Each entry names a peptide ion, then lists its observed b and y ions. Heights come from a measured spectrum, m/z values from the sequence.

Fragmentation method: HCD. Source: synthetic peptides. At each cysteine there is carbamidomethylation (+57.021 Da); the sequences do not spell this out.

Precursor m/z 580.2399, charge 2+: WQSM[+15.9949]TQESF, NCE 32
166.086 100 y(1)
253.118 55 y(2)
315.145 16 b(2)
382.161 2 y(3)
402.177 4 b(3)
549.213 8 b(4)
650.260 7 b(5)
778.319 5 b(6)
907.361 5 b(7)

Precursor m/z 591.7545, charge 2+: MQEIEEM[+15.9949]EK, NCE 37
147.113 30 y(1)
260.106 100 b(2)
276.155 22 y(2)
389.149 35 b(3)
423.191 39 y(3)
502.233 4 b(4)
552.233 48 y(4)
681.276 57 y(5)
794.360 37 y(6)
923.403 44 y(7)
1051.461 4 y(8)

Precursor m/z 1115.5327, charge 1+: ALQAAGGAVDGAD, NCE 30
185.128 12 b(2)
262.103 5 y(3)
313.187 86 b(3)
377.130 29 y(4)
384.224 91 b(4)
455.261 53 b(5)
476.199 23 y(5)
512.283 49 b(6)
547.236 12 y(6)
569.304 67 b(7)
604.257 10 y(7)
640.341 100 b(8)
661.279 19 y(8)
732.316 18 y(9)
739.410 26 b(9)
803.353 12 y(10)
854.437 10 b(10)
911.458 6 b(11)
931.412 6 y(11)
982.495 10 b(12)

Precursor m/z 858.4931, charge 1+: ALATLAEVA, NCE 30
185.128 42 b(2)
256.166 42 b(3)
357.213 100 b(4)
470.297 39 b(5)
541.334 41 b(6)
670.377 37 b(7)